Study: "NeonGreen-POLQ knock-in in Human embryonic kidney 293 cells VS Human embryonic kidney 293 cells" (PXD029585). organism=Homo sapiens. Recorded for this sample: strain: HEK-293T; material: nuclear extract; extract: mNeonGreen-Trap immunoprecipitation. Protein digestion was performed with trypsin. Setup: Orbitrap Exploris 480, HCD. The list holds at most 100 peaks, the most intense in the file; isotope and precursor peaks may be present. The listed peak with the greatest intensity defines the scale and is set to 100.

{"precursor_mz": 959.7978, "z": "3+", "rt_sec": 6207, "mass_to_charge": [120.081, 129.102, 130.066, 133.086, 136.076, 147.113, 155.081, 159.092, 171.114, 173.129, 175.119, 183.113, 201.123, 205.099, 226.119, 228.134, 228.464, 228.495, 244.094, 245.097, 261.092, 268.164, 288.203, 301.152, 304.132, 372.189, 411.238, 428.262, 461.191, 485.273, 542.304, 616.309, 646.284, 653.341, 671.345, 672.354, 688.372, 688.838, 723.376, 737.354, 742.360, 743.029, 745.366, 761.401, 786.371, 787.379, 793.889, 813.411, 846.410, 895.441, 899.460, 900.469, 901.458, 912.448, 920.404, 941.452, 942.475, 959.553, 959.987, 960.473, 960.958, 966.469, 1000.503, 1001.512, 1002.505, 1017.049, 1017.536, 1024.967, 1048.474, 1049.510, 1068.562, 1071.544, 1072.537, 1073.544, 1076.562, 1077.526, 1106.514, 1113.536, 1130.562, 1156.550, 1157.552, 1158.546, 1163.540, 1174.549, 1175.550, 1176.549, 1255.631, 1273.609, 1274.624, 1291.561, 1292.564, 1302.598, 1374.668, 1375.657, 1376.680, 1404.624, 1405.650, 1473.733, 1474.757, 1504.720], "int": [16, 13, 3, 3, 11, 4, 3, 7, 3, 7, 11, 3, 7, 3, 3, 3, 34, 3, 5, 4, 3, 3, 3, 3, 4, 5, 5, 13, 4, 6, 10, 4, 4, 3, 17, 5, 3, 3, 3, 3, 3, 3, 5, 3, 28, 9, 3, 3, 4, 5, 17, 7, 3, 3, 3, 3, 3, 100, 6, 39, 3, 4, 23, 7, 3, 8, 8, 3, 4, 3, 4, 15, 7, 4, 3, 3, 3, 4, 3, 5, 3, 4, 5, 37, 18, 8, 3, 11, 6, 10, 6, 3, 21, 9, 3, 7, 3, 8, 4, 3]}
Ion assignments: 175.12 -> y1 +R | 428.26 -> y4 +PGV | 542.30 -> y5 +N | 671.35 -> y6 +E | 786.37 -> y7 +D | 899.46 -> y8 +L | 1000.50 -> y9 +T | 1071.54 -> y10 +A | 1174.55 -> y11 +C | 1273.61 -> y12 +V | 1374.67 -> y13 +T | 1473.73 -> y14 +V | 301.15 -> b3 +GKD | 372.19 -> b4 +A | 485.27 -> b5 +I | 616.31 -> b6 +M | 745.37 -> b7 +E | 846.41 -> b8 +T | 1048.47 -> b10 +MA | 1291.56 -> b12 +DQ | 646.28 -> b12 2+ | 1404.62 -> b13 +I | 1302.60 -> b25 2+ | 411.24 -> y4-NH3 | 653.34 -> y6-H2O | 1156.55 -> y11-H2O | 1255.63 -> y12-H2O | 942.48 -> y18-NH3 2+ | 793.89 -> b15-H2O 2+ | 155.08 -> internal PG | 173.13 -> internal VT-CO | 183.11 -> internal VT-H2O | 201.12 -> internal VT | 244.09 -> internal DQ | 261.09 -> internal ME | 304.13 -> internal TMA | 672.35 -> y6 M+1 | 787.38 -> y7 M+1 | 900.47 -> y8 M+1 | 1001.51 -> y9 M+1 | 1157.55 -> y11-H2O M+1 | 1175.55 -> y11 M+1 | 1176.55 -> y11 M+2 | 1292.56 -> b12 M+1
Ranking:
* GKDAIMETMADQIVTVCATLDENPGVR | near certain, 99%
Molecular formula: C119H201N33O43S3; Error: -0.1 ppm; Share of listed intensity explained: 49%; Cleavages seen: 21 of 26; Source protein: Syntaxin-binding protein 3 (STXBP3, O00186); Location: 169-195; Organism: Homo sapiens; Neutral mass: 2876.372 Da